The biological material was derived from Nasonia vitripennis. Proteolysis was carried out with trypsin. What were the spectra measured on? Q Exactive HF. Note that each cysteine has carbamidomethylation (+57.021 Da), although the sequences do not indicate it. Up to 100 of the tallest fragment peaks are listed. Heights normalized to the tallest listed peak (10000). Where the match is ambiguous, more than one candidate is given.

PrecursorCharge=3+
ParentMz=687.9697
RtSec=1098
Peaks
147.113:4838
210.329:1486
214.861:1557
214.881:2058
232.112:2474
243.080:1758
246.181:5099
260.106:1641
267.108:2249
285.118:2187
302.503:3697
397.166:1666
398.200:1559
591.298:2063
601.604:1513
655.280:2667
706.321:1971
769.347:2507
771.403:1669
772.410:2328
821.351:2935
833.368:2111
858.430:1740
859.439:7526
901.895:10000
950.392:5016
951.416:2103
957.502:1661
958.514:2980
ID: VCHELESEKEDDSEEVK (99%)
Elemental formula: C83H132N22O37S; Intensity explained: 52%; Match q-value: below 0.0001; Measured neutral mass: 2060.887 Da; Residues whose order the peaks leave open: V1-C2, E4-K9, S13-E15
Ion assignments:
147.113 → y1
232.112 → a2
246.181 → y2
260.106 → b2
267.108 → HE internal
397.166 → b3
591.298 → y5
601.604 → y15+++
706.321 → y6
821.351 → y7
833.368 → y14++
901.895 → y15++
950.392 → y8